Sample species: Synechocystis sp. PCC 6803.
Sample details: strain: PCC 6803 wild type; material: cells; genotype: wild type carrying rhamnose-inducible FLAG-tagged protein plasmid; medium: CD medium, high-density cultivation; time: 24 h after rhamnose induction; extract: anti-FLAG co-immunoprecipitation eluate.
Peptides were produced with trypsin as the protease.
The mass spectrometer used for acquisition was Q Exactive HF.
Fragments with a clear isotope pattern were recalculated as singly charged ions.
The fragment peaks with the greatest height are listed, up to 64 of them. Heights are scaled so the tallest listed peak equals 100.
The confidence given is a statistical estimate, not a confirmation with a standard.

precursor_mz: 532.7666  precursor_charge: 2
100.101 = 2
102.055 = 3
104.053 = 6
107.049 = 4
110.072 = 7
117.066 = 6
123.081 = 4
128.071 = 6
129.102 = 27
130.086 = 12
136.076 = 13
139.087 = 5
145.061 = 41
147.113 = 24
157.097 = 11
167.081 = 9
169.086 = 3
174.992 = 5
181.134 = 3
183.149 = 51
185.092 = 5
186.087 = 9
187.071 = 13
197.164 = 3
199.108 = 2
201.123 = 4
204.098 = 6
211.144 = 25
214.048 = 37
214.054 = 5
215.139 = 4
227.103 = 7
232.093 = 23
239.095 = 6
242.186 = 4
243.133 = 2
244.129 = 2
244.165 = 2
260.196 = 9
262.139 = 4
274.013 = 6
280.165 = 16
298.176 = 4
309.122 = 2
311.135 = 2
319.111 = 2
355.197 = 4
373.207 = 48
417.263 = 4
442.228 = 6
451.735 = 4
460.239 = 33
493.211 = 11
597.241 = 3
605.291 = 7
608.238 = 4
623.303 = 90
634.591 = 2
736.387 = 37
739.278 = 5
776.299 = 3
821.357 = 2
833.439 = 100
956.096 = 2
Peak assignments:
y1 +K	147.113
y2 +P	244.165
y3 +E	373.207
y7	833.439
b2 +SG	145.061
b3 +S	232.093
y1-H2O	129.102
y1-NH3	130.086
y3-H2O	355.197
y8-H2O^2	451.735
a2	117.066
a3	204.098
imm(E)	102.055
imm(M)	104.053
Sequence: SGSM[Oxidation]SIIEPK - good
Chemical formula: C44H77N11O17S
Theoretical neutral mass: 1063.5220 Da
Error: -3.1 ppm
Intensity explained: 38%
Cleavages seen: 5 of 9
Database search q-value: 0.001
Neutral mass: 1063.519 Da